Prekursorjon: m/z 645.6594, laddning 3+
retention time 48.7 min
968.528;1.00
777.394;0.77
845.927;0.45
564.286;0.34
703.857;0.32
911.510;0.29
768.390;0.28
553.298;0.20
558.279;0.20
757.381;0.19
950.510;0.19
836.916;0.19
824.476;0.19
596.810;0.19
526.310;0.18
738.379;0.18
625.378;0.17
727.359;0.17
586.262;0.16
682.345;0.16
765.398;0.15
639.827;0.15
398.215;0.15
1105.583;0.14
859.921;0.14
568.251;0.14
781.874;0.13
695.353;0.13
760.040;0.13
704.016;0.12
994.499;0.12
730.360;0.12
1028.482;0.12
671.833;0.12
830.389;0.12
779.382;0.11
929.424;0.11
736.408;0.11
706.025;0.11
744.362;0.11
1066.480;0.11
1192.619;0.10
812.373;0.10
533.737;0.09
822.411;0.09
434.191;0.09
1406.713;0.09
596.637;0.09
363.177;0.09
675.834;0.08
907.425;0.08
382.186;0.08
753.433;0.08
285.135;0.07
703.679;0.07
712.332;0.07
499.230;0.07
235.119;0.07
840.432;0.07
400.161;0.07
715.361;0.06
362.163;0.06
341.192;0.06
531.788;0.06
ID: FPHFDVSHGSAQVKGHGK
Confidence: 99%
Mods: none
Formula: C87H127N27O24
Precursor error: +0.8 ppm
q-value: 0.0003
Neutral mass: 1933.956 Da
Order not shown by the fragments: D5-V6, H16-K18
Identified fragments:
968.528: y10+
777.394: y15++
845.927: y16++
564.286: y16+++
703.857: y14++
911.510: y9+
768.390: y15-H2O++
553.298: y11++
950.510: y10-H2O+
836.916: y16-H2O++
824.476: y8+
596.810: y12++
526.310: y5+
625.378: y6+
398.215: y4+
1105.583: y11+
695.353: y14-NH3++
830.389: b7+
736.408: y7-NH3+
1192.619: y12+
812.373: b7-H2O+
1406.713: y14+
596.637: y17+++
363.177: b6-H2O++
382.186: b3+
753.433: y7+
285.135: HF internal
499.230: HFDV internal
235.119: PH internal
400.161: HFD internal
341.192: y3+

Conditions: The sample originates from Mus musculus. This study follows the proteome of the mouse mandible (dentary) through post-mortem time to see which cellular pathways persist or change after death. Dentaries from adult male mice kept at 21 °C after death were collected at 1, 3, 6, 24, 96, 168 and 720 h post-mortem, with three or four dentaries per time point, and compared by label-free spectral counting. Conditions of this sample: strain: CBB6F1; material: mandible (dentary); genotype: wild type; treatment: post-mortem at 21 °C; time: 24 h post-mortem. Enzymatic digestion was performed using trypsin. The instrument was Q Exactive.